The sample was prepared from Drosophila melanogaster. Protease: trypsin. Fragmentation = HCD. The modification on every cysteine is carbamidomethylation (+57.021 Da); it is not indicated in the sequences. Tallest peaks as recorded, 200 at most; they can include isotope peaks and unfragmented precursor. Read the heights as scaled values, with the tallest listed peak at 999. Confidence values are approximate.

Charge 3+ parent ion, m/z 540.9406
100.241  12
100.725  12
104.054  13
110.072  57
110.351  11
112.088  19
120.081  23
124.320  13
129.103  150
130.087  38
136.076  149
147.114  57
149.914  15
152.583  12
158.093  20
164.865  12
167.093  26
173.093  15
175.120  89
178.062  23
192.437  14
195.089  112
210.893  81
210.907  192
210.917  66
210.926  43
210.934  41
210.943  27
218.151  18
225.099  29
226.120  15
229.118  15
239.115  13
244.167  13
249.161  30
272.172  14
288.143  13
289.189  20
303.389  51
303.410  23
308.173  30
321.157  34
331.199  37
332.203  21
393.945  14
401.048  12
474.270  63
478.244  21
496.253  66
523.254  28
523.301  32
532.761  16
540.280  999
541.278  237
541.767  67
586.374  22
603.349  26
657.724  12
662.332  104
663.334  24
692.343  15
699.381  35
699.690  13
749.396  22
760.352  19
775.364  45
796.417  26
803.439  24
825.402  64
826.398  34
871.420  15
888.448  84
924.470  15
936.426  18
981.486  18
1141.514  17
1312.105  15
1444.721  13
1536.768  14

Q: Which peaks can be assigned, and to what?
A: y1 at 147.114; y2 at 218.151; y3 at 289.189; y5 at 474.270; y7 at 662.332; y8 at 825.402; y9 at 924.470; y10 at 981.486; y11 at 1141.514; b7 at 796.417; y1-18 at 129.103; y1-17 at 130.087; imm(M) at 104.054; imm(H) at 110.072; imm(Y) at 136.076; y7 iso1 at 663.334; y8 iso1 at 826.398

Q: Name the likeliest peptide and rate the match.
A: KITHCGVYGMGQAAK
Probability correct: 0.99

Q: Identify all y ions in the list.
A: y1, y2, y3, y5, y7, y8, y9, y10 and y11.

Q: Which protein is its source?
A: 3-hydroxyisobutyrate dehydrogenase, mitochondrial (Hibadh, Q9V8M5), residues 182 to 196; number of other genes with the same peptide: 1.